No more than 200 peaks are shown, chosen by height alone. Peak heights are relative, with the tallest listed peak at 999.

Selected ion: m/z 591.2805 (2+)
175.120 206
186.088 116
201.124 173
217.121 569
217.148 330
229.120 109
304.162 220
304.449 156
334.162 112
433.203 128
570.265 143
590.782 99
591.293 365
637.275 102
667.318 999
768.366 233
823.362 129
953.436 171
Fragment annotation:
mz,ion
175.120,y1
186.088,int GQ
201.124,a2
229.120,b2
304.162,y2
334.162,y5²⁺
433.203,y3
570.265,y4
667.318,y5
768.366,y6
Proposed sequence: LDGQTPHEER 0.99
Modifications: none
Chemical formula: C48H76N16O19
Bond coverage: 7 of 9
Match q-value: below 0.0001
From protein: SWI/SNF-related matrix-associated actin-dependent regulator of chromatin subfamily A member 1 (SMARCA1, P28370)
Residues the ladder does not order: L1-D2, G3-Q4

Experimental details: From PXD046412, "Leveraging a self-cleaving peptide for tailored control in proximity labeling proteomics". The sample was sourced from Homo sapiens. Conditions of this sample: material: cells; extract: streptavidin pull-down of biotinylated proteins. Proteolytic enzyme: trypsin. Instrument for these spectra: Q Exactive HF. Fragment peaks have been charge-reduced to 1+ wherever their charge could be determined.